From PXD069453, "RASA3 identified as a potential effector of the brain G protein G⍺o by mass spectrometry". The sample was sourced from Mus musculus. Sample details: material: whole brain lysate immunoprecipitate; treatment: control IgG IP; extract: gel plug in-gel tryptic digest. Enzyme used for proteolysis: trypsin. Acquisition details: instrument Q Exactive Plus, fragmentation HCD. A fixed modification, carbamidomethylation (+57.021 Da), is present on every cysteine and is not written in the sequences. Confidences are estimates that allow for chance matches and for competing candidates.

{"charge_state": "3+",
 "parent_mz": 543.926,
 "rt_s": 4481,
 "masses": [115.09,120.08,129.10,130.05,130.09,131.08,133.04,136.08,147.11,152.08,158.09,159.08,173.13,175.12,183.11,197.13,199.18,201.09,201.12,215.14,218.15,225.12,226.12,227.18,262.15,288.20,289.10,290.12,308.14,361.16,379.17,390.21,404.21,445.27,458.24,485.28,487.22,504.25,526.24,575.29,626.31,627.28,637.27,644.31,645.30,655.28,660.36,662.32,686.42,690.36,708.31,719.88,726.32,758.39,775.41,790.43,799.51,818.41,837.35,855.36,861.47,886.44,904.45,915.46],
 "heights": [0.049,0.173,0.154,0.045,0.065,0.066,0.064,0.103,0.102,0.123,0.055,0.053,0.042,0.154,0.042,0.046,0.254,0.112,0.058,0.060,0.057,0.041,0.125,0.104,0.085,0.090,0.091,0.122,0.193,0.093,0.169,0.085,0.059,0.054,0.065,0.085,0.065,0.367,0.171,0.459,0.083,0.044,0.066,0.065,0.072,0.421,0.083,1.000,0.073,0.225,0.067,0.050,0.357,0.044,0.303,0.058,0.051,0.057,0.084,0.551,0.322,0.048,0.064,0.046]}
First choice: [+42.0106]-HQAFEAELSANQSR (prob. 0.85)
Modifications: acetylation on the N-terminus
Calculated mass: 1628.7543 Da
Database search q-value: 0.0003
Source protein: Spectrin alpha chain, non-erythrocytic 1 (Sptan1, P16546)
Residues: 614-627
Organism: Mus musculus
Ion assignments: 175.12 is y1; 262.15 is y2; 390.21 is y3; 504.25 is y4; 575.29 is y5; 662.32 is y6; 775.41 is y7; 904.45 is y8; 626.31 is y11 2+; 308.14 is b2; 379.17 is b3; 526.24 is b4; 655.28 is b5; 726.32 is b6; 855.36 is b7; 158.09 is y1-NH3; 487.22 is y4-NH3; 644.31 is y6-H2O; 645.30 is y6-NH3; 758.39 is y7-NH3; 886.44 is y8-H2O; 290.12 is b2-H2O; 361.16 is b3-H2O; 637.27 is b5-H2O; 708.31 is b6-H2O; 837.35 is b7-H2O; 152.08 is a1; 627.28 is a5; 131.08 is SA-CO internal; 159.08 is SA internal; 173.13 is LS-CO internal; 183.11 is LS-H2O internal; 201.09 is EA internal; 201.12 is LS internal; 120.08 is imm F